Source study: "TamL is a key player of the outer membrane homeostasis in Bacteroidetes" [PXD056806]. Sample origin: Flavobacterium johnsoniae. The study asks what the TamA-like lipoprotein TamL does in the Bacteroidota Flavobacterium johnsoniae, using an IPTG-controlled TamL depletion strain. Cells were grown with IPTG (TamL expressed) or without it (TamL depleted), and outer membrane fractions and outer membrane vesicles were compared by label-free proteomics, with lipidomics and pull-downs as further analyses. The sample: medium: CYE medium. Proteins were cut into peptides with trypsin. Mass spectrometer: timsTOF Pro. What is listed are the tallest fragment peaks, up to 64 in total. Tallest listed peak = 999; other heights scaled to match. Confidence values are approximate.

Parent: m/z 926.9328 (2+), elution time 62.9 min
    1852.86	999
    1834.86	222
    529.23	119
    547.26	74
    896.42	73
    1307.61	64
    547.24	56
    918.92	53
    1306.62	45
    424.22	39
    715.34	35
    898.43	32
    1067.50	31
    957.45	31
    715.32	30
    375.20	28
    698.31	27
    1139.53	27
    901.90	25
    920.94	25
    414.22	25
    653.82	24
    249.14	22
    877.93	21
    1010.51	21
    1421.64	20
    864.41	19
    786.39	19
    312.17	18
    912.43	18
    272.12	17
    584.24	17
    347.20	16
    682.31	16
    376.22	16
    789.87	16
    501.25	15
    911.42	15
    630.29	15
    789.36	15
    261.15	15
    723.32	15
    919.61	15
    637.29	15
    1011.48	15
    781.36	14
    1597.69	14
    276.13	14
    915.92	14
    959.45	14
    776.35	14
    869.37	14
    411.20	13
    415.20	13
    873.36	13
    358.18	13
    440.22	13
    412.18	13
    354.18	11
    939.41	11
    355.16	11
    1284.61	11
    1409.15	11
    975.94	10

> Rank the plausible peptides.
QFVGDPAAGNPNNFYGGK
P(correct): 0.99
Lower-ranked matches: none found

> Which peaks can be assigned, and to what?
261.15 is y3, 272.12 is internal VGD, 347.20 is a3, 355.16 is internal DPAA, 358.18 is b3-NH3, 375.20 is b3, 411.20 is internal PAAGN, 414.22 is b4-H2O, 415.20 is b4-NH3, 424.22 is y4, 547.26 is b5, 653.82 is y13^2+, 698.31 is b7-NH3, 715.34 is b7, 786.39 is b8, 789.36 is y16^2+, 789.87 is y16^2+ M+1, 896.42 is y8, 939.41 is b10-H2O, 957.45 is b10, 1067.50 is y10, 1306.62 is y13, 1421.64 is y14, 1852.86 is prec

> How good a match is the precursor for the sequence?
Theoretical m/z = 926.9343, thus error = -1.6 ppm.

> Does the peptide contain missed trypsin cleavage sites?
Zero.

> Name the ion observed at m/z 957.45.
What appears at m/z 957.45 is b10, namely the first 10 residues (QFVGDPAAGN), charge 1+.